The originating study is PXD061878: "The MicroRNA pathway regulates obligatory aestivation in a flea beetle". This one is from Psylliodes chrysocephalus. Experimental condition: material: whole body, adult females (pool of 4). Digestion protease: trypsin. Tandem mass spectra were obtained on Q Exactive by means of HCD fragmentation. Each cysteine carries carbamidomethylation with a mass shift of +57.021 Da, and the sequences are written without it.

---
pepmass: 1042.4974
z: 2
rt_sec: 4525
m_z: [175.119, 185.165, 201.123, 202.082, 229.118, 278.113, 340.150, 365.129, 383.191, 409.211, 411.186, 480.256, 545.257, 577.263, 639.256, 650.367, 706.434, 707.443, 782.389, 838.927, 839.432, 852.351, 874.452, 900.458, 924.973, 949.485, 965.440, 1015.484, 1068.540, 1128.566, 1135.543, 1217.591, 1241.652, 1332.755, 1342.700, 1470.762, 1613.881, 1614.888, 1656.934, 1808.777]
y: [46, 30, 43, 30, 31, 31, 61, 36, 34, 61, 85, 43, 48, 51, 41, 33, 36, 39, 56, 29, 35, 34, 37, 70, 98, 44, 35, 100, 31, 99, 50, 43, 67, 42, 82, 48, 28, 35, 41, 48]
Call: FTCGFQTLIDSYGIAAYR isolated at M+1, 90%
Formula: C95H139N23O28S | Calculated monoisotopic mass: 2081.9881 Da | Cleavages seen: 9 of 17 | Measured neutral mass: 2082.980 Da (M+1 peak)
Fragment matches: y1 (175.12), y4 (480.26), y6 (650.37), y8 (900.46), y9 (1015.48), y10 (1128.57), y11 (1241.65), y12 (1342.70), y13 (1470.76), int(CGF) (365.13)